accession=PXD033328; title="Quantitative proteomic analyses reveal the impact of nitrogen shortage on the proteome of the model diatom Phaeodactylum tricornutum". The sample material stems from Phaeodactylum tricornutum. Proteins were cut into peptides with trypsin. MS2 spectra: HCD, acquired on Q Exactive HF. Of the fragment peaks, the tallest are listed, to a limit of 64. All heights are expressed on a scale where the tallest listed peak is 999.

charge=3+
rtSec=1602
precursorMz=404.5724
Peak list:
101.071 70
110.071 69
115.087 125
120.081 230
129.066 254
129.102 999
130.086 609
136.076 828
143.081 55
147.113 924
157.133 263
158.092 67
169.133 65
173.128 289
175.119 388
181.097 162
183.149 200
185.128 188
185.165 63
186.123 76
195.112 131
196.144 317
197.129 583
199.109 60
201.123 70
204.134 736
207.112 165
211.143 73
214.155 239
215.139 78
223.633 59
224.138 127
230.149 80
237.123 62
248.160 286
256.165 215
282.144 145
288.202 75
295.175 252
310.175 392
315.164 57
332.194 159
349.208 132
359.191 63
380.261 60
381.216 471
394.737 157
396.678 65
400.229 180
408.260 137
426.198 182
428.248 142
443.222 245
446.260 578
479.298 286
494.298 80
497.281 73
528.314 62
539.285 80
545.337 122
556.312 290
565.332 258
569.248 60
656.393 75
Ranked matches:
#1 KADQLPLPTTK, 0.99
Calculated monoisotopic mass: 1210.6921 Da | Precursor mass error: +2.7 ppm | Explained intensity: 35% | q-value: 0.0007 | From protein: peptidylprolyl isomerase (PTTT1_LOCUS20880, A0A8J9S4F8) | Protein positions: 212-222 | Neutral mass: 1210.695 Da | Order not fixed by the main ion series: K1-D3, P6-L7
Fragment ions:
m/z 101.07: Q immonium
m/z 129.10: y1-H2O
m/z 130.09: y1-NH3
m/z 147.11: y1
m/z 223.63: y4(2+)
m/z 230.15: y2-H2O
m/z 248.16: y2
m/z 315.16: b3
m/z 349.21: y3
m/z 426.20: b4-NH3
m/z 428.25: y4-H2O
m/z 443.22: b4
m/z 446.26: y4
m/z 528.31: a5
m/z 539.29: b5-NH3
m/z 556.31: b5
m/z 656.39: y6